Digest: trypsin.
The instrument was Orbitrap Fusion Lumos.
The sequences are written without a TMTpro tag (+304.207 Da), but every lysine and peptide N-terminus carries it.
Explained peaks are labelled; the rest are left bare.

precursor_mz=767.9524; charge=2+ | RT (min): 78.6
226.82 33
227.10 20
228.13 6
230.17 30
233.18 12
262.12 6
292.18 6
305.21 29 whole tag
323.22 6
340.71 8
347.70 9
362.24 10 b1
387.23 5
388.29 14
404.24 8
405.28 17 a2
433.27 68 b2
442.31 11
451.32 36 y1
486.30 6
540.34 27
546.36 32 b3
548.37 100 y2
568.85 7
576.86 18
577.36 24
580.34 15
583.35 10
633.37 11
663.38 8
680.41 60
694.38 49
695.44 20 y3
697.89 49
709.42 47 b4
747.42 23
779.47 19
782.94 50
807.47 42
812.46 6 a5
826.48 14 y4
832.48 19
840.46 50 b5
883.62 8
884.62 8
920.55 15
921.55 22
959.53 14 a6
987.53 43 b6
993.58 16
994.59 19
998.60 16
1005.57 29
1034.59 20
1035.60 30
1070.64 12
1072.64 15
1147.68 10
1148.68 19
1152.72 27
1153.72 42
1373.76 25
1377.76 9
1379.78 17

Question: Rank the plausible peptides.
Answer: GALYMFPK [0.99]
Looks chimeric with: QFNLLNLPGDKK (3+, m/z 767.14): 580.34 -> b2 | 694.38 -> b3 | 807.47 -> b4 | 883.62 -> y2 | 920.55 -> b5 | 1034.59 -> b6 | 1147.68 -> b7 | 1152.72 -> y5